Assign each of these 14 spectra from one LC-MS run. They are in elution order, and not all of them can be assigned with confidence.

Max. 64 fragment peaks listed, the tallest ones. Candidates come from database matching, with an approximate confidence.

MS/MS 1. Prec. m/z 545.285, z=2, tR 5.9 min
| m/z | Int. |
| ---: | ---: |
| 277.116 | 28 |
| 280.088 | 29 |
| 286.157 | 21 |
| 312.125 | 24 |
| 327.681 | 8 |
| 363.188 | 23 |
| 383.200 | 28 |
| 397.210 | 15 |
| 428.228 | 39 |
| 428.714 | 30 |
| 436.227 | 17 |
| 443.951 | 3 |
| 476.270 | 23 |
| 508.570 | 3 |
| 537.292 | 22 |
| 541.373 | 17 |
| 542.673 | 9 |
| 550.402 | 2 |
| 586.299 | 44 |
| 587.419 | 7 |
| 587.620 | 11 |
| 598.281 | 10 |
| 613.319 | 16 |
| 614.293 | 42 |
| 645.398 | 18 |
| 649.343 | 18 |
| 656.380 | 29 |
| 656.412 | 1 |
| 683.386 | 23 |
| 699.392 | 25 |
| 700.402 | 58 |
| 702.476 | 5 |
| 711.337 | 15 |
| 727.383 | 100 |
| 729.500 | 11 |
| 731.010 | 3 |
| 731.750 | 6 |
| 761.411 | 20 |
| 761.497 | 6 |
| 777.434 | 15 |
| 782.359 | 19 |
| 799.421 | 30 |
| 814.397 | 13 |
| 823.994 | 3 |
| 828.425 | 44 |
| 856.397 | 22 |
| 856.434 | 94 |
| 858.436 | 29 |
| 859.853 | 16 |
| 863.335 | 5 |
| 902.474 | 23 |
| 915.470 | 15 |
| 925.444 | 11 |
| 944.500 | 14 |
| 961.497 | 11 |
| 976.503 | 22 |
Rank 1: GDRVWLESK [tentative]
Peak identities: 312.125 is b(3)-NH3; 363.188 is y(3); 428.228 is b(4); 428.714 is b(7)²⁺; 476.270 is y(4); 614.293 is b(5); 699.392 is a(6); 727.383 is b(6); 761.411 is y(6); 856.434 is b(7); 925.444 is b(8)-H2O

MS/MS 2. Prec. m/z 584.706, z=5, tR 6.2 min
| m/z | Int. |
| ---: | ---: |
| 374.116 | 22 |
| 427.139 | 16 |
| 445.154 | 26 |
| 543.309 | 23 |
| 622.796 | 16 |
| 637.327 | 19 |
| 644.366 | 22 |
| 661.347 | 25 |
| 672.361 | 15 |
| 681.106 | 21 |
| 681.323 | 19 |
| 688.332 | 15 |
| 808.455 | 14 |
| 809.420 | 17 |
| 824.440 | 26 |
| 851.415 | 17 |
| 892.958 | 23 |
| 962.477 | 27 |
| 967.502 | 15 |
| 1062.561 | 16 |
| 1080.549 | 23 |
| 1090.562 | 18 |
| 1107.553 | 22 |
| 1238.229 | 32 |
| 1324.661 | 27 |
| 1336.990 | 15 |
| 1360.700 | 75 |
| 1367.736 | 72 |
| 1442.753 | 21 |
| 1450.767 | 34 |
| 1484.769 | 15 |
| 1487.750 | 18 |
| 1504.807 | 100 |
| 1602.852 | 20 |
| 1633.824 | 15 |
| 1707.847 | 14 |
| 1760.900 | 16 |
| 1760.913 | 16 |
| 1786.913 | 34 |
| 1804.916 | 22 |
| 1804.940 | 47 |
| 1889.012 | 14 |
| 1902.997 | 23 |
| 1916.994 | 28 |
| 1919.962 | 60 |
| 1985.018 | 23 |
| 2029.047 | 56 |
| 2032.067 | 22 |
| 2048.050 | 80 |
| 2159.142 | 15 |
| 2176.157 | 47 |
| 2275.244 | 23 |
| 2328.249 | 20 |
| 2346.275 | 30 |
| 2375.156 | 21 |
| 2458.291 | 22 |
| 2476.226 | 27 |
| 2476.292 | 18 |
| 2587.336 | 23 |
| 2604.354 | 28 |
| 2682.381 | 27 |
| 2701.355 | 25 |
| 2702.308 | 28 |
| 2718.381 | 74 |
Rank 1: SLDEEAVKKDNSVHWERPQKPTTPK [fairly confident]
Peak identities: 374.116 is int DEE; 445.154 is int DEEA; 543.309 is y(5); 1367.736 is y(11); 1487.750 is y(12)-NH3; 1504.807 is y(12); 1786.913 is y(15)-H2O; 1804.940 is y(15); 1919.962 is y(16); 2048.050 is y(17); 2159.142 is y(18)-NH3; 2176.157 is y(18); 2275.244 is y(19); 2328.249 is y(20)-H2O; 2346.275 is y(20); 2458.291 is y(21)-NH3; 2587.336 is y(22)-NH3; 2604.354 is y(22); 2701.355 is y(23)-H2O; 2702.308 is y(23)-NH3

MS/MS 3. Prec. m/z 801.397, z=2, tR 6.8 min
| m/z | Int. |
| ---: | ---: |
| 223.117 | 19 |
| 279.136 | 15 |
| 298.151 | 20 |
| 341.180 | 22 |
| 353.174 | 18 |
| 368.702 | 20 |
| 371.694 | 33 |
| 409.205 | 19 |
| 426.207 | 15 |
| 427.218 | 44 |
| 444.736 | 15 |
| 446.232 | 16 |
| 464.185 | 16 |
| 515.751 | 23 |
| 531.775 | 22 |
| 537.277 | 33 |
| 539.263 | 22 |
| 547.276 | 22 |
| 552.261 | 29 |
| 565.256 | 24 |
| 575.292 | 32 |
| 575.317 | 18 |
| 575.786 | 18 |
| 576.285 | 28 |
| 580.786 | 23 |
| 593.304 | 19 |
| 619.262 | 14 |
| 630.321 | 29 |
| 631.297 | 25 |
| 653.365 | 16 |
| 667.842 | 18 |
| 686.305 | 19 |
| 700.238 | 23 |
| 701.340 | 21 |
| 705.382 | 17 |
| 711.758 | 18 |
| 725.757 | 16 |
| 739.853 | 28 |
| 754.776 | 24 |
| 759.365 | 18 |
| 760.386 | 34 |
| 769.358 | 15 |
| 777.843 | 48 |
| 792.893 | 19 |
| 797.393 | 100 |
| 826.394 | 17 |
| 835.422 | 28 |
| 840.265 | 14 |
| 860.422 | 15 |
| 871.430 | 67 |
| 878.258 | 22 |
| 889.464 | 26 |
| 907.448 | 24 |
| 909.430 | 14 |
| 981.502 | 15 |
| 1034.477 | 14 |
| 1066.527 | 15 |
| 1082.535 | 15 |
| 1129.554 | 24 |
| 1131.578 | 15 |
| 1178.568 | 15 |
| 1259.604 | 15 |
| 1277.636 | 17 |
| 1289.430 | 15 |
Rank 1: unidentified

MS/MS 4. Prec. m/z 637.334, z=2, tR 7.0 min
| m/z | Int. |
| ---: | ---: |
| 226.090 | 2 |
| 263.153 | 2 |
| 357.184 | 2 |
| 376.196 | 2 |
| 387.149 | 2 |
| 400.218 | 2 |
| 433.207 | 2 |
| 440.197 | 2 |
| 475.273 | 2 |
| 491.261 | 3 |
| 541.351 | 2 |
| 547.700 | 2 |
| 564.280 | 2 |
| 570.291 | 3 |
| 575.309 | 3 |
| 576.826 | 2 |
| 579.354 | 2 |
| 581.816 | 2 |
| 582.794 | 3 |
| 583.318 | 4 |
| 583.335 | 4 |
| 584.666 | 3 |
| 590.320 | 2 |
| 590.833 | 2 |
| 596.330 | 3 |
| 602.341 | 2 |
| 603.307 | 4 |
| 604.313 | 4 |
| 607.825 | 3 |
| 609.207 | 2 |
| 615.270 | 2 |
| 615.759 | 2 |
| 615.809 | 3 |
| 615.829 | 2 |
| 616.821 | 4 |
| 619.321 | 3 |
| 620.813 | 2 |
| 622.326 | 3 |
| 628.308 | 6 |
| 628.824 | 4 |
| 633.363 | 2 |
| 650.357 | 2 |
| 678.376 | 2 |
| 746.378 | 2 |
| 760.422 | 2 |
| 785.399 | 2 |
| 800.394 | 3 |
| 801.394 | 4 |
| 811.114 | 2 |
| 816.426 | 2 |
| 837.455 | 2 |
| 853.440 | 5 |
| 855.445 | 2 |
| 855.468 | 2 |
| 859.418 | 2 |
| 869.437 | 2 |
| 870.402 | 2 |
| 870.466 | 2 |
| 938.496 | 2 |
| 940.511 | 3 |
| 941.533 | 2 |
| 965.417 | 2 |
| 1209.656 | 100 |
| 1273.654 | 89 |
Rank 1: no reliable match

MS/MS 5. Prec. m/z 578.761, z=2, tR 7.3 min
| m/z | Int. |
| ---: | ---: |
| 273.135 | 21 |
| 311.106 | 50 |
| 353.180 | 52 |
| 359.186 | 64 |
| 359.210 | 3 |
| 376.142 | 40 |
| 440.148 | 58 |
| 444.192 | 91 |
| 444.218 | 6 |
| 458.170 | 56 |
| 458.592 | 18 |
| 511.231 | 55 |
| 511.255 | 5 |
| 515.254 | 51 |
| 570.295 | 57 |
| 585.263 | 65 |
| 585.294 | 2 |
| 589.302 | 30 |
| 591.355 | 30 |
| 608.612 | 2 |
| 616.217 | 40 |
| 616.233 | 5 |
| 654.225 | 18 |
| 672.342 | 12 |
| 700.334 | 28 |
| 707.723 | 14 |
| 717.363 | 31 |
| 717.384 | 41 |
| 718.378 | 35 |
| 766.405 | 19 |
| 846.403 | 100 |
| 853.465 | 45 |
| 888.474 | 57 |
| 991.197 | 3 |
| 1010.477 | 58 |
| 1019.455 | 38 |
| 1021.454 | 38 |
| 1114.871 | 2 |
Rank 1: unidentified

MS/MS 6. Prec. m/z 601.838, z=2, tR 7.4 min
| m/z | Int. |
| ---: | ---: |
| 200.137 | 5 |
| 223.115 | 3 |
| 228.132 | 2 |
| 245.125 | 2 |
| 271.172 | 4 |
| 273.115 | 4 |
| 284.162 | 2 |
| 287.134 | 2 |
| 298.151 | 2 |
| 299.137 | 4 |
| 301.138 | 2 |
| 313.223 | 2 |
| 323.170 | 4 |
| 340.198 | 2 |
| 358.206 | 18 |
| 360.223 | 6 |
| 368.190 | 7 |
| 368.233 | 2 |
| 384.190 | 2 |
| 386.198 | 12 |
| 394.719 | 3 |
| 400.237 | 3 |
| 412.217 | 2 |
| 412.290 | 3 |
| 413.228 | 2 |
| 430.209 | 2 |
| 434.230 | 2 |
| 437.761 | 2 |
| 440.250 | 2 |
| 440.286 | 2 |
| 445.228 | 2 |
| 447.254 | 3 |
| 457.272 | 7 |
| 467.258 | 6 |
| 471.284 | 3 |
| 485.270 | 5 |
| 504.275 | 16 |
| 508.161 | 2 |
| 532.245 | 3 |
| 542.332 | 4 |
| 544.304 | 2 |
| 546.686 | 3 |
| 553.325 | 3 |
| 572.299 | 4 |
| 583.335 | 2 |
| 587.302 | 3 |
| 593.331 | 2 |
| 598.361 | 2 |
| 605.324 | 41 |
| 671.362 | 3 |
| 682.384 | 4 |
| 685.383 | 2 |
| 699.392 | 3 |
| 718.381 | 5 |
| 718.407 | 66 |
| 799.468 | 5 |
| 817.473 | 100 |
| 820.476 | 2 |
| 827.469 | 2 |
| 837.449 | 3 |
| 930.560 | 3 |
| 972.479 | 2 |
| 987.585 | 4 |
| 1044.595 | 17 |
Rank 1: ENKLLSKENK [doubtful]
Peak identities: 457.272 is a(4); 467.258 is b(4)-H2O; 485.270 is b(4); 593.331 is p-NH3²⁺; 605.324 is y(5); 685.383 is b(6); 718.407 is y(6)

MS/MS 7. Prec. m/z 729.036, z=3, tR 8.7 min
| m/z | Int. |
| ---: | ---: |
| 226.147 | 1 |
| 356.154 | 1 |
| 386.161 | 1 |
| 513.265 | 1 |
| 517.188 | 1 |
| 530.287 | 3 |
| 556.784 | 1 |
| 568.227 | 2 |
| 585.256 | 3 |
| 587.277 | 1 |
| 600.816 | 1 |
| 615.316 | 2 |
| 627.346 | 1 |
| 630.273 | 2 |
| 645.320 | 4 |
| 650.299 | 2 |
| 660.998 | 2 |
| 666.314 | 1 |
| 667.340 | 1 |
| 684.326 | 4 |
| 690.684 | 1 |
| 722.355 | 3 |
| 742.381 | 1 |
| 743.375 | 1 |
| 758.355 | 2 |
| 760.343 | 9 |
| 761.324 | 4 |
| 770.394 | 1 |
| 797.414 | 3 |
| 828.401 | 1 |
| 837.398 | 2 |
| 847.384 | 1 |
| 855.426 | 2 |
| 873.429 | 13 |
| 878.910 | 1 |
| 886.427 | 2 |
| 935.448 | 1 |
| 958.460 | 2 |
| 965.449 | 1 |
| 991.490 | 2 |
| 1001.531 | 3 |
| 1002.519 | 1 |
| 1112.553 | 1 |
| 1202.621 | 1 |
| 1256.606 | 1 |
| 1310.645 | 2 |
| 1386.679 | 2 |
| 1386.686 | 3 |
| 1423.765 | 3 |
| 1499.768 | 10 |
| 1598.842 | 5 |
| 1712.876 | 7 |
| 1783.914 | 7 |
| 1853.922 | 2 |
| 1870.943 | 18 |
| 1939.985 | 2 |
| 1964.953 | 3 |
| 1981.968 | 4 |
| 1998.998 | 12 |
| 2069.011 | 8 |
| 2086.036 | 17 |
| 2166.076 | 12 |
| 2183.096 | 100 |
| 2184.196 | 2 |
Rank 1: no reliable match

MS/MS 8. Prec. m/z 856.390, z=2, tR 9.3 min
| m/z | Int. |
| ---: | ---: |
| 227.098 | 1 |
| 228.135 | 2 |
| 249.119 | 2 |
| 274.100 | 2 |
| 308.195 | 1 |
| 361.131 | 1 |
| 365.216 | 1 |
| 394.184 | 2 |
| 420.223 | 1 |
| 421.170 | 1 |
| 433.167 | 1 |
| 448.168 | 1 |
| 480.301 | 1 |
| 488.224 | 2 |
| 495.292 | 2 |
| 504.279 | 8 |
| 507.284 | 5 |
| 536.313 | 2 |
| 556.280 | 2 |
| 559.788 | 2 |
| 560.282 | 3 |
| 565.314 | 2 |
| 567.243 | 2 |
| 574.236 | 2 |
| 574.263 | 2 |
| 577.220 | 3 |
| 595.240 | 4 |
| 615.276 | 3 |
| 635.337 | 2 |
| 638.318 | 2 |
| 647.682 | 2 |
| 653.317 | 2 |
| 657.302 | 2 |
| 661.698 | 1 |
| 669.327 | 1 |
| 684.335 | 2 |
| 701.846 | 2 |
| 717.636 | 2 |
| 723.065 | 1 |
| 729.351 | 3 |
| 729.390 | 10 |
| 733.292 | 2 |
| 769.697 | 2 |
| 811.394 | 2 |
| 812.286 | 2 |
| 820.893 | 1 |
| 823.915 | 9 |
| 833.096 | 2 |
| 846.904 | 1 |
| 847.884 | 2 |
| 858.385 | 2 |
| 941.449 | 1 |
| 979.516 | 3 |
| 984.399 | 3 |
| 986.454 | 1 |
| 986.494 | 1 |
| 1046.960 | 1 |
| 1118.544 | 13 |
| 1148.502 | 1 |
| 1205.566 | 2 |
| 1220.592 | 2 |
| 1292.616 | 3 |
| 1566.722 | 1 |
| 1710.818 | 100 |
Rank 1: not identified

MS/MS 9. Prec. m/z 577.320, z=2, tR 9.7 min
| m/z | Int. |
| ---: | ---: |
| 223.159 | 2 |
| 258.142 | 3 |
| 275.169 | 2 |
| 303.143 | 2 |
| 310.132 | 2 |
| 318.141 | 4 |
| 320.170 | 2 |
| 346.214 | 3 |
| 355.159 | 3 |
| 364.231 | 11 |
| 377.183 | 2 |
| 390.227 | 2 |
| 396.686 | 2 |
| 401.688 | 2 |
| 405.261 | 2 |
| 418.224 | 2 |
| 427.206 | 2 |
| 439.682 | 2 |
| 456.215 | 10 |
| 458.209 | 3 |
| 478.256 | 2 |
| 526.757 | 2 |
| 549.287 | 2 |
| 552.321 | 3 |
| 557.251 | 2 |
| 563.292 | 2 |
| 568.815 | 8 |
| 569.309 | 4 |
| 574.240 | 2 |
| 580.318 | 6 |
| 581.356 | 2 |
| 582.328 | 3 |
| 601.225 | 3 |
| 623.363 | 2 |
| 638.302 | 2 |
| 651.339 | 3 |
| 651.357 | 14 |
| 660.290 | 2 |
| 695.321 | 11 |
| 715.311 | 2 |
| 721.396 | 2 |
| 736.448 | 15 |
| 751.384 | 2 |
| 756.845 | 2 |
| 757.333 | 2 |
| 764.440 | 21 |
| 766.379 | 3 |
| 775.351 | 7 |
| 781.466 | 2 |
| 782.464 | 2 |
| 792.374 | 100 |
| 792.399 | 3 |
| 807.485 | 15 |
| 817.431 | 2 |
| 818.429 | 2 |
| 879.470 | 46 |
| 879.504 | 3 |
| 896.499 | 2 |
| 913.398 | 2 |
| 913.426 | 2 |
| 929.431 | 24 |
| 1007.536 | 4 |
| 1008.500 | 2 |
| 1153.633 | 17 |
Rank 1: YRIFALDQK [fairly confident]
Peak identities: 258.142 is y(2)-NH3; 275.169 is y(2); 303.143 is b(2)-NH3; 320.170 is b(2); 405.261 is a(3); 563.292 is b(4)-NH3; 568.815 is p-NH3²⁺; 580.318 is b(4); 623.363 is a(5); 651.357 is b(5); 721.396 is y(6); 736.448 is a(6); 764.440 is b(6); 817.431 is y(7)-NH3; 879.470 is b(7); 1007.536 is b(8); 1153.633 is p

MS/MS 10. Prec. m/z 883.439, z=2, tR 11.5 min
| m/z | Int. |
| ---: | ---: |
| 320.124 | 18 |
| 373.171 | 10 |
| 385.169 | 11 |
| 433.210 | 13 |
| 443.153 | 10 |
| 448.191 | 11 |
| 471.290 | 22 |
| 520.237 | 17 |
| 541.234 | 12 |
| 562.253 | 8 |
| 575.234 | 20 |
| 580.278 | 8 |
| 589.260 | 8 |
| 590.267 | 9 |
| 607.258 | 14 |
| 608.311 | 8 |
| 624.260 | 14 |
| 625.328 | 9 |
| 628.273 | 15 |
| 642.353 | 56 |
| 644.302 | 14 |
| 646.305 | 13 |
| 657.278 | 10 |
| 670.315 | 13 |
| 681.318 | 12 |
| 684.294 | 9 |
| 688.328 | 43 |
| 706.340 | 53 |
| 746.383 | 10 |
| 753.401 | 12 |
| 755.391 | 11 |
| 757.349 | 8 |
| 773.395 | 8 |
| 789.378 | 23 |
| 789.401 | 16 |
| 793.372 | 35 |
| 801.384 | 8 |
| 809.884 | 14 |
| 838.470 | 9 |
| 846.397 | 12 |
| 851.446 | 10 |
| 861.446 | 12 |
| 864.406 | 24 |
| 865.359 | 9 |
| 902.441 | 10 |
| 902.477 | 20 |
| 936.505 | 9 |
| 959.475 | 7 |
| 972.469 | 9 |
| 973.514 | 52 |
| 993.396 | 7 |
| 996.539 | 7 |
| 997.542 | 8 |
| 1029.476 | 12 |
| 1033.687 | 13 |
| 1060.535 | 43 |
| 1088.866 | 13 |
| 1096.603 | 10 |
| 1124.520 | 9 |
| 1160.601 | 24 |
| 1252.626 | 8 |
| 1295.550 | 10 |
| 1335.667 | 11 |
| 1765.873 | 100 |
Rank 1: MTSLTDKSYPRSHSR [tentative]
Peak identities: 320.124 is b(3); 433.210 is b(4); 625.328 is y(5)-NH3; 642.353 is y(5); 846.397 is b(8)-H2O; 864.406 is b(8); 902.477 is y(7); 972.469 is y(8)-NH3; 1124.520 is b(10)

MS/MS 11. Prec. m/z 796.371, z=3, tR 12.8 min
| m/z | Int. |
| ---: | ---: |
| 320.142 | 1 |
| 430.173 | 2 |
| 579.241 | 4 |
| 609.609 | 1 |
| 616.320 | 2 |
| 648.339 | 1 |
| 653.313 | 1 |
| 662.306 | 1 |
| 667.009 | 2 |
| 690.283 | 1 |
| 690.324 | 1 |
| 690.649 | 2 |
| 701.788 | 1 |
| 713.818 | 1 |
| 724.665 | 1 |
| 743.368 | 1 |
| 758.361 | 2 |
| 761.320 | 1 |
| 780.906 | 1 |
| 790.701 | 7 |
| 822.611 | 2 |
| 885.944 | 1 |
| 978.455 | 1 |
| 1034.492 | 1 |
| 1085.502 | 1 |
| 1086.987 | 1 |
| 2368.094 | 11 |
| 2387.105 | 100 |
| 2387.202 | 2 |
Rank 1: none found

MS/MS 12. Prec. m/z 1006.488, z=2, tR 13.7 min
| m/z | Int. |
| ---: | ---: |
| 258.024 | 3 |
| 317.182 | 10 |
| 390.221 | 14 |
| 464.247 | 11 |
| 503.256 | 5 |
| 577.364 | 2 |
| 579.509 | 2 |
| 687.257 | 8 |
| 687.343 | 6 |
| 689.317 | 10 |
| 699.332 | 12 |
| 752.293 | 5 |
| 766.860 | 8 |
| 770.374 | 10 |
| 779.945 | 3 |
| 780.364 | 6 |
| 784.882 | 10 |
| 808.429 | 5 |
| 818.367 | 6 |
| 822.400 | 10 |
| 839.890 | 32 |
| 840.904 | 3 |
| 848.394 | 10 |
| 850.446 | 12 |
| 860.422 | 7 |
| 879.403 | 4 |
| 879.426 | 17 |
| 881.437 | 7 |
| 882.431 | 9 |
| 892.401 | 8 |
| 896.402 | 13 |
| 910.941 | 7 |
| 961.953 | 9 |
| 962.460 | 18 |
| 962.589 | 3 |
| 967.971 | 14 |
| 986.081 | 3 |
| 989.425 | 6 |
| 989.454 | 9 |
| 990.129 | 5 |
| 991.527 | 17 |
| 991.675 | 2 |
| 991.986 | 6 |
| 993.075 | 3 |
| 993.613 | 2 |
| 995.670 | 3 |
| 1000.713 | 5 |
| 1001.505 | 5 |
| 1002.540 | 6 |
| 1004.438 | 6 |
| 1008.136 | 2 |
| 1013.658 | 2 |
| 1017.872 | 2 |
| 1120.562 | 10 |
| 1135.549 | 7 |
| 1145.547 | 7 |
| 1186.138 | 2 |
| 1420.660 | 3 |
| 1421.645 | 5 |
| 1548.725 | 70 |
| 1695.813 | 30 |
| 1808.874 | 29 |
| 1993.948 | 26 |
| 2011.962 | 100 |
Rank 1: not identified

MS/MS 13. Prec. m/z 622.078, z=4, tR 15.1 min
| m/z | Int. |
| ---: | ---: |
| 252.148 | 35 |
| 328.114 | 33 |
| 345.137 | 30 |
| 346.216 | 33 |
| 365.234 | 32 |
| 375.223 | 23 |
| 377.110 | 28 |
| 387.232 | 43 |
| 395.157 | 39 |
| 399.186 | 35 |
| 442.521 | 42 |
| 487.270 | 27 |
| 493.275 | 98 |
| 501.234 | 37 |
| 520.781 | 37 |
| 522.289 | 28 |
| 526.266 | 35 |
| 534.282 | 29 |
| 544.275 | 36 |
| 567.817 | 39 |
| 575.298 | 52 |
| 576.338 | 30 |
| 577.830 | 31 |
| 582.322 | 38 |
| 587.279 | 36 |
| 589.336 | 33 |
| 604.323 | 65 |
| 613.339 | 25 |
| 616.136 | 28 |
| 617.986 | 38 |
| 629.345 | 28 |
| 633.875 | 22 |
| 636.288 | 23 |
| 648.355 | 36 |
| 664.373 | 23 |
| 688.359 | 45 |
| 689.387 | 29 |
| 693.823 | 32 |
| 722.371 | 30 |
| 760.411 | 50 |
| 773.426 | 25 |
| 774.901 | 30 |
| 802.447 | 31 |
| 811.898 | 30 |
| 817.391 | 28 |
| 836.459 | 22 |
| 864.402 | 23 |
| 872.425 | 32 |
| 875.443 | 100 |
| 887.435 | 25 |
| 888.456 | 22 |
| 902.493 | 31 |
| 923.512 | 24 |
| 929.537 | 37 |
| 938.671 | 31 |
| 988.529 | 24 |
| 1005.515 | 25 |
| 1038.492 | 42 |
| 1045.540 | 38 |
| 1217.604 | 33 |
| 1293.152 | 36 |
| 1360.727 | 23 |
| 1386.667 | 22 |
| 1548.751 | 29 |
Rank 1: LHLEPGKEYLIM[Oxidation]GLDGVTQDLK [fairly confident]
Peak identities: 252.148 is y(4)²⁺; 345.137 is int TQD; 375.223 is y(3); 493.275 is b(4); 534.282 is b(9)²⁺; 604.323 is y(5); 629.345 is b(6)-H2O; 688.359 is int PGKEYL; 760.411 is y(7); 875.443 is y(8); 988.529 is y(9); 1045.540 is y(10)

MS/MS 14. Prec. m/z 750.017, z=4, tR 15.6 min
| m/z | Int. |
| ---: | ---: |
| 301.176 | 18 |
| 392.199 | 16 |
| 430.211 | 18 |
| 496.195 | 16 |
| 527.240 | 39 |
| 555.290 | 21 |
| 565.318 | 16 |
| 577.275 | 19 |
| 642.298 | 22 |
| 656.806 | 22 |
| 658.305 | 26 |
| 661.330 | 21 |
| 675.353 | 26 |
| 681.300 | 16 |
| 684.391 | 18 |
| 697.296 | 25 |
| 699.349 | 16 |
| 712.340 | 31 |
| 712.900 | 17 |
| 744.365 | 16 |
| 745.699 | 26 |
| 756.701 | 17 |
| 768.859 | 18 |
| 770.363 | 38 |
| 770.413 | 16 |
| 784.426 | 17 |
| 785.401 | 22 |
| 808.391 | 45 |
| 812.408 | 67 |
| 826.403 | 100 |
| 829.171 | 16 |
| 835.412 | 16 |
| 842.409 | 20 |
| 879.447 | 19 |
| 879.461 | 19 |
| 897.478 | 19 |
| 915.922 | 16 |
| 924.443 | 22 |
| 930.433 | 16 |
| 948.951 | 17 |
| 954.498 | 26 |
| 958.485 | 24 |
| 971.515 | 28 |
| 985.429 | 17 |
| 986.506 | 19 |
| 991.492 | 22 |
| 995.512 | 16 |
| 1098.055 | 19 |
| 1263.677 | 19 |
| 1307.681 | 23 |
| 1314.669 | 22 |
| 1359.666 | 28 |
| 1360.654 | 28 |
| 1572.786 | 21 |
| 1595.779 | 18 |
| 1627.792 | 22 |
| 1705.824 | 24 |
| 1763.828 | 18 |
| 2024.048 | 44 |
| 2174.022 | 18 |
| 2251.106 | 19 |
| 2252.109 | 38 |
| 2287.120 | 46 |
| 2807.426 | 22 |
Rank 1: none found

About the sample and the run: Enzymatic digestion was performed using trypsin.